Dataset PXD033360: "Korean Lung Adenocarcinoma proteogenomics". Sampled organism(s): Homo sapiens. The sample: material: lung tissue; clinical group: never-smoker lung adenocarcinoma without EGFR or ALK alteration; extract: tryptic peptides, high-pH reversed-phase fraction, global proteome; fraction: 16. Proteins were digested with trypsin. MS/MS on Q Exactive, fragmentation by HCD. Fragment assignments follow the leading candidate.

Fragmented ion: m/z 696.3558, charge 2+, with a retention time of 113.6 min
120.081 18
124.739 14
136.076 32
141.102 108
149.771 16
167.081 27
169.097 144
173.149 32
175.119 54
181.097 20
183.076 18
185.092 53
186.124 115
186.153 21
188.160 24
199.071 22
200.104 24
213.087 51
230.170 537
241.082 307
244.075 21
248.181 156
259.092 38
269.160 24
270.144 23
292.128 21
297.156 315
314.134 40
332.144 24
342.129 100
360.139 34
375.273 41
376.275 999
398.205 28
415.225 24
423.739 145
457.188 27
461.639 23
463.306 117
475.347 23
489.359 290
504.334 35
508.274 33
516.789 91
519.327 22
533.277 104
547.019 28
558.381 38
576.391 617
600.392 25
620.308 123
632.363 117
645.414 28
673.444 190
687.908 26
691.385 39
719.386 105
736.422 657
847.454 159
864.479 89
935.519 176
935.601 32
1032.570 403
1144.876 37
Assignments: y1 = 376.28, y4 = 736.42, y3 = 576.39, cleaved tag = 230.17, y7 = 1032.57, int. PAQ = 297.16, b2-H2O = 241.08, y2 = 489.36, y6 = 935.52, y5-NH3 = 847.45, y5-H2O²⁺ = 423.74, int. PA = 169.10, int. PA-CO = 141.10, b3-H2O = 342.13, y7²⁺ = 516.79, y5 = 864.48, y3-H2O = 558.38, b2 = 259.09, b3 = 360.14, y7-NH3²⁺ = 508.27, int. TPAQ = 398.21, b4 = 457.19, a3 = 332.14, int. AQ = 200.10, int. TPA = 270.14
Interpretation: (+42.01)-SETPAQC(+57.02)SIK(+229.16) [0.99]
Modified residues: acetylation on the N-terminus, carbamidomethylation on C7 and a TMT 6/10/11-plex tag on K10; Backbone bonds with an ion: 8 of 9; Measured neutral mass: 1390.697 Da